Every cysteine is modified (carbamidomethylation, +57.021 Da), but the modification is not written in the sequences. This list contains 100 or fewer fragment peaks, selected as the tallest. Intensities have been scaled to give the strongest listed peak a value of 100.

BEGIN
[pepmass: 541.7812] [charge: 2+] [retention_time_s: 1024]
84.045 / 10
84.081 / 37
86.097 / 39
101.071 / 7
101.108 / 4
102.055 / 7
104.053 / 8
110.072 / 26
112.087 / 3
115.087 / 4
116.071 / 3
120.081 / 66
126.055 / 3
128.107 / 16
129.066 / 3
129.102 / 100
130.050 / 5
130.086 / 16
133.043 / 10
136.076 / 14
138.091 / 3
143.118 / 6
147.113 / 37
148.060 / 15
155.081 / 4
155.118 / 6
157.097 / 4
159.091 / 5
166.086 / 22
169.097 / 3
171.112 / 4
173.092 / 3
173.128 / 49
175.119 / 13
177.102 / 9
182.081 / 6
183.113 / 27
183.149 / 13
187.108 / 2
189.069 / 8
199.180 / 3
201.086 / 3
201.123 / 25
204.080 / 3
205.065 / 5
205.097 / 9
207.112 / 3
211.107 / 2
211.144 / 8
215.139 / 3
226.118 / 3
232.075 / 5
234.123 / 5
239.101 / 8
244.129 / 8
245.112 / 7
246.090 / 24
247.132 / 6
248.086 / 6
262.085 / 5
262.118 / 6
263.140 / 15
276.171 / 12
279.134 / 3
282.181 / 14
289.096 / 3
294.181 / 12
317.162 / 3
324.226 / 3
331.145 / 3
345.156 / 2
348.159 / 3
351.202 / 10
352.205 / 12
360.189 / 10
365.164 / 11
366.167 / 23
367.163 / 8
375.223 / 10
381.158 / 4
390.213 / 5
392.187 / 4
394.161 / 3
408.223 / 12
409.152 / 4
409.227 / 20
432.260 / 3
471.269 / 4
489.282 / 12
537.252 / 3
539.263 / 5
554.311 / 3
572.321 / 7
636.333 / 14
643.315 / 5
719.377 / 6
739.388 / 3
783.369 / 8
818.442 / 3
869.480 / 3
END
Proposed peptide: VTVM(+15.99)GGFKVE (strong)
Modifications: oxidation on M4; Molecular formula: C48H79N11O15S; Intensity explained: 32%; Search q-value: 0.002; Taxon: Homo sapiens; Cleavage: one end was not made by the enzyme; Order not shown by the fragments: V1-T2, G5-F7, K8-V9
Interpreted peaks: 148.06 -> y(1) +E | 375.22 -> y(3) +KV | 636.33 -> y(6) +GGF | 783.37 -> y(7) +M(+15.99) | 392.19 -> y(7)²⁺ | 201.12 -> b(2) +VT | 130.05 -> y(1)-H2O | 360.19 -> y(7)-CH4SO²⁺ | 818.44 -> y(8)-CH4SO | 183.11 -> b(2)-H2O | 282.18 -> b(3)-H2O | 173.13 -> a(2) | 262.09 -> internal M(+15.99)GG | 262.12 -> internal GGF | 348.16 -> internal TVM(+15.99) | 390.21 -> internal GGFK | 409.15 -> internal M(+15.99)GGF | 432.26 -> internal GFKV | 84.05 -> E-H2O immonium | 84.08 -> K-NH3 immonium | 101.11 -> K immonium | 102.06 -> E immonium | 104.05 -> M immonium | 120.08 -> F immonium

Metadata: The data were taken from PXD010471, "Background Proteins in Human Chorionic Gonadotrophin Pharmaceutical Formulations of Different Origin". Origin (species): Homo sapiens. Digested with trypsin. Instrument: Q Exactive; fragmentation: HCD.